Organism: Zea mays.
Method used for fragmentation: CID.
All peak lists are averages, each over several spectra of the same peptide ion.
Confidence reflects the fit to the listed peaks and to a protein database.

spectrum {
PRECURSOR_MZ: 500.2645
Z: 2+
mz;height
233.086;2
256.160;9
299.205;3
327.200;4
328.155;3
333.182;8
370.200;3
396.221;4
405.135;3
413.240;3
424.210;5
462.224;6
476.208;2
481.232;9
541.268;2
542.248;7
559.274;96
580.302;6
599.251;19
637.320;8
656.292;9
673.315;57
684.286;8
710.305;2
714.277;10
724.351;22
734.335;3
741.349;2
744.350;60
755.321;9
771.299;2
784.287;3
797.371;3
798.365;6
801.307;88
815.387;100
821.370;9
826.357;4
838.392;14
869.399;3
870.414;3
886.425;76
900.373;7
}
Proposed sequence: IAAANPEGTR 99%
PTMs: none
Formula: C41H70N14O15
Calculated monoisotopic mass: 998.5145 Da
Share of listed intensity explained: 69%
Bonds covered: 8 of 9
Fragment matches: y8 = 815.387, y5 = 559.274, y9 = 886.425, y7 = 744.350, y6 = 673.315, b8 = 724.351, y6-NH3 = 656.292, b3 = 256.160, y3 = 333.182, y5-NH3 = 542.248, y4 = 462.224, y8-NH3 = 798.365, b5-NH3 = 424.210, b4 = 327.200, y9-NH3+i = 870.414, y9-NH3 = 869.399, y6-H2O^2 = 328.155, y8-H2O = 797.371, a4 = 299.205, y5-H2O = 541.268